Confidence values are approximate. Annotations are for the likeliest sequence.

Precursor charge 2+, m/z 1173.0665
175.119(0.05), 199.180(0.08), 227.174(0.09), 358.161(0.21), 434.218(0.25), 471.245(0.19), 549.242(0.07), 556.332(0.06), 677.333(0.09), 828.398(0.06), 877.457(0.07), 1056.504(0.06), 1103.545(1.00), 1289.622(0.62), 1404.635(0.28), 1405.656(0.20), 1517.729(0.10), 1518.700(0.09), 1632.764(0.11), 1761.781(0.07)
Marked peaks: 175.119 [y1 +R], 434.218 [y3 +MQ], 549.242 [y4 +D], 677.333 [y5 +K], 877.457 [y7 +SI], 1103.545 [y9 +PE], 1289.622 [y10 +W], 1404.635 [y11 +D], 1517.729 [y12 +L], 1632.764 [y13 +D], 1761.781 [y14 +E], 227.174 [b2 +LL], 471.245 [b4 +ED], 828.398 [b7 +LED], 1056.504 [b9 +LD], 199.180 [a2], 358.161 [int LED]
Best hit: LLEDLEDLDWPESIKDMQR 0.99
PTMs: none | Formula: C102H161N25O36S | Theoretical neutral mass: 2344.1257 Da | Intensity explained: 91% | Organism: Streptococcus mutans | Order not fixed by the main ion series: E3-D4, P11-E12, S13-I14, M17-Q18

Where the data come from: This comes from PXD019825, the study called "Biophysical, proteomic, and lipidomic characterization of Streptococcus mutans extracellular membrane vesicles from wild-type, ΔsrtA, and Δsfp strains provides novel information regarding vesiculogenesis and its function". The analysed material came from Streptococcus mutans serotype C. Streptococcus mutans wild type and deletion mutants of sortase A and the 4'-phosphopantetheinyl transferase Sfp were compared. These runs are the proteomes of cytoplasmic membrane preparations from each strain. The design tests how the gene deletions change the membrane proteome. Sample conditions: material: cytoplasmic membrane; medium: Terleckyj defined medium; genotype: srtA deletion. The proteins were cleaved with trypsin. The measurements were made on Q Exactive HF.